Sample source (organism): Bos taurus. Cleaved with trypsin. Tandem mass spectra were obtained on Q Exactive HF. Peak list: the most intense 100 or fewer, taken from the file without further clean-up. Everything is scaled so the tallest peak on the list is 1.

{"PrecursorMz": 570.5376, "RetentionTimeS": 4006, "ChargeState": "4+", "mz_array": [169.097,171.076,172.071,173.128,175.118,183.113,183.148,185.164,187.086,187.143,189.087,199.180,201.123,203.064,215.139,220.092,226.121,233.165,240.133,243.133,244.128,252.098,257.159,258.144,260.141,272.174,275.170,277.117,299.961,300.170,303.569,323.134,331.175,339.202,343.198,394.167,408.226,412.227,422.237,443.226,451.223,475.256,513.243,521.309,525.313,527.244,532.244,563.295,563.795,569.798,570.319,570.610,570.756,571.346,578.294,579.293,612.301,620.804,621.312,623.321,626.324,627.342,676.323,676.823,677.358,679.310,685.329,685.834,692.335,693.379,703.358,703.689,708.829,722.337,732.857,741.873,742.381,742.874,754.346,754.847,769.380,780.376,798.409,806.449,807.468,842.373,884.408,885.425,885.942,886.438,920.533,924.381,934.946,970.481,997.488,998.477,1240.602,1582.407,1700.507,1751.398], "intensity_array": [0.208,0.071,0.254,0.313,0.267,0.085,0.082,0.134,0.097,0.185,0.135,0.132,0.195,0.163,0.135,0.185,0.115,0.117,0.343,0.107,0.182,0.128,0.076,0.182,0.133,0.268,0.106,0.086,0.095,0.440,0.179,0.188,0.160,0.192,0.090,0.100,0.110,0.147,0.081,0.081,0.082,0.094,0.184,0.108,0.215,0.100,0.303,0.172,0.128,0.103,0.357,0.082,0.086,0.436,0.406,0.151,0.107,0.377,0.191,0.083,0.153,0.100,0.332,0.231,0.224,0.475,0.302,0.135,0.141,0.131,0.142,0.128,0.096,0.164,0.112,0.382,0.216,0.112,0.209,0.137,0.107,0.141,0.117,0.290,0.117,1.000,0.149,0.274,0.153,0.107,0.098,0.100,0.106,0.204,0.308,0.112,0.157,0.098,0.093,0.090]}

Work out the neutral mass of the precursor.
Take the m/z, subtract 1.00728, multiply what remains by 4, and you get 2278.121 Da.

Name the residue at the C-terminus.
Lysine, K.

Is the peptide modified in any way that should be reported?
Yes. Present: propionamide on C7 and deamidation on N11.

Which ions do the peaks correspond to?
172.07: b2; 240.13: internal PAA; 252.10: b3-NH3; 257.16: y2-H2O; 258.14: y2-NH3; 275.17: y2; 323.13: b4-NH3; 339.20: internal PAAV; 394.17: b5-NH3; 412.23: y3; 513.24: internal PAAVC[+71.0371]; 525.31: y4; 563.30: y9²⁺; 563.80: y9²⁺ 13C; 612.30: y10-NH3²⁺; 620.80: y10²⁺; 623.32: y5-NH3; 676.32: y11-H2O²⁺; 676.82: y11-H2O²⁺ 13C; 685.33: y11²⁺; 685.83: y11²⁺ 13C; 703.36: y18³⁺; 703.69: y18³⁺ 13C; 732.86: y12-H2O²⁺; 741.87: y12²⁺; 742.38: y12²⁺ 13C; 769.38: y6; 780.38: b8-NH3; 798.41: y13²⁺; 884.41: y7; 885.43: y14²⁺; 970.48: y16²⁺; 997.49: y8; 1240.60: y10

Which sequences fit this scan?
GNPAAVC[+71.0371]LLEN[+0.9840]KLDEDLHQK (high)

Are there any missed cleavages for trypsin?
1, on the C-terminal side of K12.

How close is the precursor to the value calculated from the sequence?
The calculated value is m/z 570.5389, and the resulting error is -2.2 ppm.

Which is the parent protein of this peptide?
Phenazine biosynthesis-like domain-containing protein (PBLD, Q2HJF4), residues 18 to 37.

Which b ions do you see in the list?
b2.